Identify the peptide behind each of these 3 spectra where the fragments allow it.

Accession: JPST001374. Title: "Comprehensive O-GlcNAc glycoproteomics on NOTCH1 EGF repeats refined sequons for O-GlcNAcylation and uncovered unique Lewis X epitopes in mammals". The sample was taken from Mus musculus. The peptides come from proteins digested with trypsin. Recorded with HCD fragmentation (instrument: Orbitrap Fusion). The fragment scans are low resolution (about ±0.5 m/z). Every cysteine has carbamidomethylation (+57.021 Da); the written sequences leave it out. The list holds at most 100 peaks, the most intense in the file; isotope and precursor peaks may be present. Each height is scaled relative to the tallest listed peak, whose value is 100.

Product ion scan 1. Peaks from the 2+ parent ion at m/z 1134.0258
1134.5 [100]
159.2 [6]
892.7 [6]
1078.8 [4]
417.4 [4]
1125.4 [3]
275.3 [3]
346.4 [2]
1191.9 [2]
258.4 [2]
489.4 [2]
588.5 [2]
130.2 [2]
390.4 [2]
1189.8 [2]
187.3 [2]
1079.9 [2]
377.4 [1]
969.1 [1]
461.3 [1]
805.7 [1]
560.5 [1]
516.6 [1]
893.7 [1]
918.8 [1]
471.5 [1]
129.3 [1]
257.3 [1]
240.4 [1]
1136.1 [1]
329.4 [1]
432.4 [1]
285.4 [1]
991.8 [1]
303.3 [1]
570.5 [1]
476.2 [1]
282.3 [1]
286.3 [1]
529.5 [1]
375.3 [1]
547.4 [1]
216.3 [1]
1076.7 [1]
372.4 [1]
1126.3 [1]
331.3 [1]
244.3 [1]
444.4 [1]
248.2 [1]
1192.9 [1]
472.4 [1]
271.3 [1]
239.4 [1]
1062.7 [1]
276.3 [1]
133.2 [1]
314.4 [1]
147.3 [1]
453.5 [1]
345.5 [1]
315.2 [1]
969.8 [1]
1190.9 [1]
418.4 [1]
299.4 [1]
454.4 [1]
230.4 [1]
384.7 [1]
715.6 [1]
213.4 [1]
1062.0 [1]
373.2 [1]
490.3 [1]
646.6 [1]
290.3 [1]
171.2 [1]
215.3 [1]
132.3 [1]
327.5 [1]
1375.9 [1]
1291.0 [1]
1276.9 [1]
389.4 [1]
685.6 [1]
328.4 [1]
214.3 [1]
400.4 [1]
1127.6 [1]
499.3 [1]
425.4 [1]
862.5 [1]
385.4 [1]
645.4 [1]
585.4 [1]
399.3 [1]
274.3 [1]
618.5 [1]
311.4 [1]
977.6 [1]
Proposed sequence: SGWTGVNCDVLSVSCEVAAQK
How sure: firm
Interpreted peaks: 147.3 [y1], 275.3 [y2], 346.4 [y3], 417.4 [y4], 516.6 [y5], 645.4 [y6], 805.7 [y7], 892.7 [y8], 991.8 [y9], 1078.8 [y10], 1191.9 [y11], 1291.0 [y12], 918.8 [y17^2+], 331.3 [b3], 432.4 [b4], 489.4 [b5], 588.5 [b6], 862.5 [b8], 977.6 [b9], 1076.7 [b10], 1189.8 [b11], 1276.9 [b12], 1375.9 [b13], 129.3 [y1-H2O], 257.3 [y2-H2O], 258.4 [y2-NH3], 329.4 [y3-NH3], 399.3 [y4-H2O], 471.5 [b5-H2O], 570.5 [b6-H2O], 685.6 [b7-NH3], 303.3 [a3], 560.5 [a6], 1125.4 [parent-H2O^2+], 159.2 [immonium W], 418.4 [y4 iso1], 490.3 [b5 iso1], 893.7 [y8 iso1], 1079.9 [y10 iso1], 1190.9 [b11 iso1], 1192.9 [y11 iso1]

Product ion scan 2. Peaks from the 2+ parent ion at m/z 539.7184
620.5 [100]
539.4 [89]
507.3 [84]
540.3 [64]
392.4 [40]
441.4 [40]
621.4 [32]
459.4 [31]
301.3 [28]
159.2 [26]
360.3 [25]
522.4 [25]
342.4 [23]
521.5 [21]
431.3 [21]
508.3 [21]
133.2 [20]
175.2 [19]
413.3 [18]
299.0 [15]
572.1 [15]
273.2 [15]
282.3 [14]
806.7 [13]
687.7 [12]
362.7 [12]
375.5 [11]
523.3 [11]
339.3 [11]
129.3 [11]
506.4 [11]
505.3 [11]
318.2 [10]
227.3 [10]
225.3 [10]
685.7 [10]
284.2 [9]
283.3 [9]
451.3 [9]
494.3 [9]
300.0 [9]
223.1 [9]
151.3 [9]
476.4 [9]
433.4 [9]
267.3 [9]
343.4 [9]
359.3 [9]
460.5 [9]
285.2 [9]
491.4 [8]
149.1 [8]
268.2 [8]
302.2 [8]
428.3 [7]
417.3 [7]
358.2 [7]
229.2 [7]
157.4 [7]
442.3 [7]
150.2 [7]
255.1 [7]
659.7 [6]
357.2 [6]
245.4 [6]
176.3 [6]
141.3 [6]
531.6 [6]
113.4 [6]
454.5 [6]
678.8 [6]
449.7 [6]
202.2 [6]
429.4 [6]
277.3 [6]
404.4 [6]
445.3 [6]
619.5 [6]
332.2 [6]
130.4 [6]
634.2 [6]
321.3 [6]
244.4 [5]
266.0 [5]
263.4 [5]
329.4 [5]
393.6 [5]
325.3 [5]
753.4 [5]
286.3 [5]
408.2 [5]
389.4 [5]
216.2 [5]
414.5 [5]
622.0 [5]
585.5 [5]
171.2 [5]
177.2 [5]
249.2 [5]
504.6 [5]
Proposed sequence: MMEDDGQPR
How sure: good
Interpreted peaks: 175.2 [y1], 263.4 [b2], 392.4 [b3], 507.3 [b4], 393.6 [b3 iso1], 508.3 [b4 iso1]

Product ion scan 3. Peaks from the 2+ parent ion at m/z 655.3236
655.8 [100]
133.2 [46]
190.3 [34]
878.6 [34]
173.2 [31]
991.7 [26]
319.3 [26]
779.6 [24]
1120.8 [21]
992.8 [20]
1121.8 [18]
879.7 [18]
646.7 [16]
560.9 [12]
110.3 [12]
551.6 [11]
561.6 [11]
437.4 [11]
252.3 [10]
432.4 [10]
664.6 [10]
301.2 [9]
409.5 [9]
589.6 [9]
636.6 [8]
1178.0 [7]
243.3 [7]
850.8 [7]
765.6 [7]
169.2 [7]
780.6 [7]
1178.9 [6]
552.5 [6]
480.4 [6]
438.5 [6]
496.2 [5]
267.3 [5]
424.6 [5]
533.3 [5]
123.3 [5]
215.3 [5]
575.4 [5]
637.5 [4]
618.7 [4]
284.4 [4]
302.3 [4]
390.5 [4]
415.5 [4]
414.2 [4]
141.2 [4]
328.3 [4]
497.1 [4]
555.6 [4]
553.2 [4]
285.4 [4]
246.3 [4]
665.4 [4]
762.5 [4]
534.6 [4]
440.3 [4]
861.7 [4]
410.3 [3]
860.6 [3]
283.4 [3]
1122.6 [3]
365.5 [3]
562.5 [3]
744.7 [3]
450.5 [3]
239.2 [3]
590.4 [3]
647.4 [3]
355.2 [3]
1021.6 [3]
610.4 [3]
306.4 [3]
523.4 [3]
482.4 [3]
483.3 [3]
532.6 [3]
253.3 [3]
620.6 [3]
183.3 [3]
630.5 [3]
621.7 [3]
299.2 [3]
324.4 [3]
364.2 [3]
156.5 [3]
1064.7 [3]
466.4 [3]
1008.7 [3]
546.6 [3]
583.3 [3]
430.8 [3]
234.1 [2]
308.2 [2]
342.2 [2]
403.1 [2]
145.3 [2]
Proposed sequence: no reliable match